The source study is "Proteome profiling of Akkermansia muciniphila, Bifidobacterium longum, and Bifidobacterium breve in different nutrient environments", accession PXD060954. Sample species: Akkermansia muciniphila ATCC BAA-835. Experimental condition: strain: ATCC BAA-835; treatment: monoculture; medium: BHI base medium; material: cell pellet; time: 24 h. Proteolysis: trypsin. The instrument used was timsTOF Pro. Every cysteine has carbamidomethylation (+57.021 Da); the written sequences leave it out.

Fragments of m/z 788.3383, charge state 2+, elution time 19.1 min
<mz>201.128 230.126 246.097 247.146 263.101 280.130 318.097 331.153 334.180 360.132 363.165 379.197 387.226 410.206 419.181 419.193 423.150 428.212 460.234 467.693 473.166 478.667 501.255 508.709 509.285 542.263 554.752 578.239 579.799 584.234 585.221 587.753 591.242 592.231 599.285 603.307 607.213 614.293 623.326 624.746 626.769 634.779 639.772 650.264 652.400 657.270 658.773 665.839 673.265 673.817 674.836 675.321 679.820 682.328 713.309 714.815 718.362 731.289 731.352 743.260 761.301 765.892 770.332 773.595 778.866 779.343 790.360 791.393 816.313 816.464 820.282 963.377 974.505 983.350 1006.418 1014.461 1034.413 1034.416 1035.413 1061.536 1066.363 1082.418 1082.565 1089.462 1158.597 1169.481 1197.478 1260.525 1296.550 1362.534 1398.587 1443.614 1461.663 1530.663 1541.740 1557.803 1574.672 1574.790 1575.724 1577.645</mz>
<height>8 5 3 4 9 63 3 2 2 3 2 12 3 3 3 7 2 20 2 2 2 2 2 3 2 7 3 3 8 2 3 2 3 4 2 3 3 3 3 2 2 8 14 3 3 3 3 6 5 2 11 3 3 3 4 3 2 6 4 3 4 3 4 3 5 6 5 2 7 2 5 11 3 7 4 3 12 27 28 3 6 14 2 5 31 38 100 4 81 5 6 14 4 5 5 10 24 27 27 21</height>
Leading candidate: TLCCSHGFAYVFN
Probability correct: 0.98
Mods: only the fixed ones; Calculated monoisotopic mass: 1574.6646 Da; Precursor mass error: -1.6 ppm; Share of listed intensity explained: 48%; Bond coverage: 6 of 12; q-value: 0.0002; From protein: Ketol-acid reductoisomerase (NADP(+)) (ilvC, B2URB8); Termini: one end was not made by the enzyme; Residues the ladder does not order: T1-G7
Peak labels:
| m/z | ion |
|---|---|
| 247.146 | int. VF |
| 263.101 | y2-NH3+ |
| 280.130 | y2+ |
| 379.197 | y3+ |
| 410.206 | int. YVF |
| 508.709 | b9-H2O++ |
| 542.263 | y4+ |
| 639.772 | b11-H2O++ |
| 713.309 | b12-H2O++ |
| 816.313 | b7+ |
| 963.377 | b8+ |
| 1006.418 | a9+ |
| 1034.416 | b9+ |
| 1035.413 | b9+ isotope |
| 1169.481 | a10+ |
| 1197.478 | b10+ |
| 1296.550 | b11+ |
| 1443.614 | b12+ |